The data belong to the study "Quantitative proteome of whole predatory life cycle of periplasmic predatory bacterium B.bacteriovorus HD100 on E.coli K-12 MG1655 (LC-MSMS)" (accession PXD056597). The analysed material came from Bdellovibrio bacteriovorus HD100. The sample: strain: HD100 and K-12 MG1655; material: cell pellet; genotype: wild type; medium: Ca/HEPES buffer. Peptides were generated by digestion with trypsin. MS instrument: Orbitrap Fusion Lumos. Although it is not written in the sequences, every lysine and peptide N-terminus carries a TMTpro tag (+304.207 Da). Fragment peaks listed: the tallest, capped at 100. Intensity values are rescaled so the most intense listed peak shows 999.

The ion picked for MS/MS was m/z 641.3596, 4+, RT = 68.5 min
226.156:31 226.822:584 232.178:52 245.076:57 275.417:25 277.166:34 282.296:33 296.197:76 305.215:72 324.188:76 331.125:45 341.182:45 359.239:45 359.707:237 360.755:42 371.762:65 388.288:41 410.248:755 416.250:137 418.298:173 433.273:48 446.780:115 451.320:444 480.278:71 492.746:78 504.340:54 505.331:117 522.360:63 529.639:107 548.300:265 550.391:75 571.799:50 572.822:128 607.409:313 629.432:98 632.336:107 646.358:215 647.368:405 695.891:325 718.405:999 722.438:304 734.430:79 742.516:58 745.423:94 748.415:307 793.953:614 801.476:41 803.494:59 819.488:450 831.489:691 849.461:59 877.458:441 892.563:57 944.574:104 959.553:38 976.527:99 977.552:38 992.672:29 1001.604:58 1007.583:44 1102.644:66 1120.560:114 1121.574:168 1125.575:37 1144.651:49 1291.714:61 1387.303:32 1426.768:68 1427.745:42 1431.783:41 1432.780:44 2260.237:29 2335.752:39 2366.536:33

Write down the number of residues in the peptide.
Length: 17 residues.

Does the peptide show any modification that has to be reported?
No, nothing to report.

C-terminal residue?
It is arginine (R).

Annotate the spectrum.
360.755 y3 2+ +LKR, 892.563 y5 +GD, 446.780 y5 2+, 1007.583 y6 +D, 1144.651 y7 +H, 572.822 y7 2+, 1291.714 y8 +F, 646.358 y8 2+, 695.891 y9 2+ +V, 745.423 y10 2+ +V, 793.953 y11 2+ +P, 529.639 y11 3+, 418.298 b1 +L, 505.331 b2 +S, 748.415 b4 +QD, 877.458 b5 +E, 976.527 b6 +V, 849.461 a5, 296.197 int VPV, 331.125 int SQD, 305.215 whole tag

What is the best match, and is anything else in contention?
- LSQDEVPVVFHDGDLKR - 99%
Apparently also in the isolation window: GADVALIGTPDGVK/3 at m/z 641.05, with 433.273 b2, 451.320 y1, 548.300 b3, 550.391 y2, 607.409 y3, 647.368 b4, 718.405 b5, 722.438 y4, 819.488 y5, 831.489 b6, 944.574 b7, 977.552 y7, 1102.644 b9